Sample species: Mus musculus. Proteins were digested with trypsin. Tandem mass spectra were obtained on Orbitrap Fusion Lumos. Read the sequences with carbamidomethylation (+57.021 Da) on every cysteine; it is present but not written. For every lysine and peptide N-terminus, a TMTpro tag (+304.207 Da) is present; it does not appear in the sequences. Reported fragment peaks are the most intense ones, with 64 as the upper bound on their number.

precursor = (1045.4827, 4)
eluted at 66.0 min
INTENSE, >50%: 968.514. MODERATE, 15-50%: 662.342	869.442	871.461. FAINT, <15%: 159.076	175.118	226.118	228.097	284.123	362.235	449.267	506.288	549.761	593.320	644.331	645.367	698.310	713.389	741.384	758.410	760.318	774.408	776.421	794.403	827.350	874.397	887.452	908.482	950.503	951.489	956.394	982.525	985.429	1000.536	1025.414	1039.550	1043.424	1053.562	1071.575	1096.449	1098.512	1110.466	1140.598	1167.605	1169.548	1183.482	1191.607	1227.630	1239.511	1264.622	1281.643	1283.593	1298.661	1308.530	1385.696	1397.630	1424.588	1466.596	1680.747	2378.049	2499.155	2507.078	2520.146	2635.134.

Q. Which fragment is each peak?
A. 159.076 is int(SA) | 175.118 is y1 | 226.118 is int(PQ) | 284.123 is int(PAD) | 362.235 is b1 | 449.267 is b2 | 506.288 is b3 | 593.320 is b4 | 645.367 is y6 | 662.342 is b5-H3PO4 | 698.310 is int(PDREAE) | 760.318 is b5 | 774.408 is y7 | 871.461 is y8 | 887.452 is b7-H3PO4 | 950.503 is y9-H2O | 951.489 is y9-NH3 | 968.514 is y9 | 985.429 is b7 | 1000.536 is b8-H3PO4 | 1039.550 is y10 | 1071.575 is b9-H3PO4 | 1098.512 is b8 | 1140.598 is y11 | 1169.548 is b9 | 1227.630 is y12 | 1281.643 is y13-NH3 | 1283.593 is b10 | 1298.661 is y13 | 1385.696 is y14 | 1397.630 is b11 | 1680.747 is b14 | 2378.049 is b20 | 2499.155 is y24 | 2507.078 is b21

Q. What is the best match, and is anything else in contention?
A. GSGSS[Phospho]PQLANNPADPDREAEEESASASTAPPEGTQLAR
Estimated confidence: 98%

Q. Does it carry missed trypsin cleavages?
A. 1 skipped, after R17.

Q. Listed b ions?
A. b1, b2, b3, b4, b5, b7, b8, b9, b10, b11, b14, b20 and b21.